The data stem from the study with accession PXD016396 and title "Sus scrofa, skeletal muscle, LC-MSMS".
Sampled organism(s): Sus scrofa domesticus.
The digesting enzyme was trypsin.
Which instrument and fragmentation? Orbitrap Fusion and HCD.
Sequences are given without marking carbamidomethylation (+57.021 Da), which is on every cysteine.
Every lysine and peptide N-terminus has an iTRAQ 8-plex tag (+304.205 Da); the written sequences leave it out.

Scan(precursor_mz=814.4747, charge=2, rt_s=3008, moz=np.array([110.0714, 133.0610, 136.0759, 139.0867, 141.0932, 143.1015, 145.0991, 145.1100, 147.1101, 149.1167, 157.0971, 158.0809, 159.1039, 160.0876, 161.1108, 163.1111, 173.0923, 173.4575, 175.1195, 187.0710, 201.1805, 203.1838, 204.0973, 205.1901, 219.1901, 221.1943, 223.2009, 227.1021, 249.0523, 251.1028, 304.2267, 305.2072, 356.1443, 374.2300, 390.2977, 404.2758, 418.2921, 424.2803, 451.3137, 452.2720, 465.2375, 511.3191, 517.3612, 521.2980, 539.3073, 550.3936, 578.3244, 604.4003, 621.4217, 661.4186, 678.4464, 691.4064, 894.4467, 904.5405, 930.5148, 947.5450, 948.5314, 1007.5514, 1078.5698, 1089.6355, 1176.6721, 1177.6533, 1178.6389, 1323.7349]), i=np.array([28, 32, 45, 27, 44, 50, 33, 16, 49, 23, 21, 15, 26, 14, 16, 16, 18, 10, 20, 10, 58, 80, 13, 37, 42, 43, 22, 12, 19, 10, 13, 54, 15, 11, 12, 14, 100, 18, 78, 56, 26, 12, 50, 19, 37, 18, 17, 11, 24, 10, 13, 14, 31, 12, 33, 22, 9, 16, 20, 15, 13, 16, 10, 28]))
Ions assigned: y(1) (451.3137) | y(2) (550.3936) | y(3) (621.4217) | y(7) (1089.6355) | y(8) (1176.6721) | b(2) (539.3073) | b(5) (894.4467) | b(6) (1007.5514) | b(7) (1078.5698) | b(8) (1177.6533) | y(3)-NH3 (604.4003) | b(2)-H2O (521.2980) | a(1) (424.2803) | a(2) (511.3191)
Best candidate: FSPEEIAVK
How sure: very high
Modifications: only the fixed ones
Elemental formula: C61[13C]14H122N16[15N]2O21
Mass error: -5.8 ppm
Explained intensity: 19%
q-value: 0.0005
Precursor neutral mass: 1626.935 Da